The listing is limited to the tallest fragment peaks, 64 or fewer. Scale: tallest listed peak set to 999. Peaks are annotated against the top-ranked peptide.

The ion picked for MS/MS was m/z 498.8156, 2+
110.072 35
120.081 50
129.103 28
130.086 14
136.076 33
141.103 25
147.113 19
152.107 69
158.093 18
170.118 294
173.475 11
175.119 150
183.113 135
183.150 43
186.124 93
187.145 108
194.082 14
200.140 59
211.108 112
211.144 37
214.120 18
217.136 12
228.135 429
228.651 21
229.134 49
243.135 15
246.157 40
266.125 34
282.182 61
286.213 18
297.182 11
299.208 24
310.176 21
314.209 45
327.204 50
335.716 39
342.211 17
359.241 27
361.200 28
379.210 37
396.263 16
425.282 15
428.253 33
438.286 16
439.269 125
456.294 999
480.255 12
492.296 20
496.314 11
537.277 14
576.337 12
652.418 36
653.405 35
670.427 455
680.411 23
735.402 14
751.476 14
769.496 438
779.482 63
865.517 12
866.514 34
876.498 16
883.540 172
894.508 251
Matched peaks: 175.119 = y1 | 246.157 = y2 | 359.241 = y3 | 456.294 = y4 | 228.651 = y4++ | 670.427 = y5 | 335.716 = y5++ | 769.496 = y6 | 883.540 = y7 | 228.135 = b2 | 327.204 = b3 | 751.476 = b6 | 158.093 = y1-NH3 | 342.211 = y3-NH3 | 438.286 = y4-H2O | 439.269 = y4-NH3 | 653.405 = y5-NH3 | 866.514 = y7-NH3 | 211.108 = b2-NH3 | 310.176 = b3-NH3 | 200.140 = a2 | 299.208 = a3 | 183.150 = internal PL-CO | 186.124 = internal NV-CO | 211.144 = internal PL | 214.120 = internal NV | 282.182 = internal PLA | 286.213 = internal VK(hib)-CO | 314.209 = internal VK(hib) | 428.253 = internal NVK(hib) | 496.314 = internal K(hib)PLA
Candidate peptides:
#1 LNVK(hib)PLAR [probable]
Molecular formula: C45H81N13O12
Monoisotopic mass: 995.6128 Da
Precursor mass error: +3.9 ppm
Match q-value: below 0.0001
Precursor neutral mass: 995.617 Da
Order not shown by the fragments: none

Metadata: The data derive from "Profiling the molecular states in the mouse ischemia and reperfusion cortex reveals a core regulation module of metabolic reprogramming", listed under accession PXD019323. Taxonomy: Mus musculus. Protein cleavage by trypsin. Fragmentation by HCD; spectra measured on Q Exactive Plus.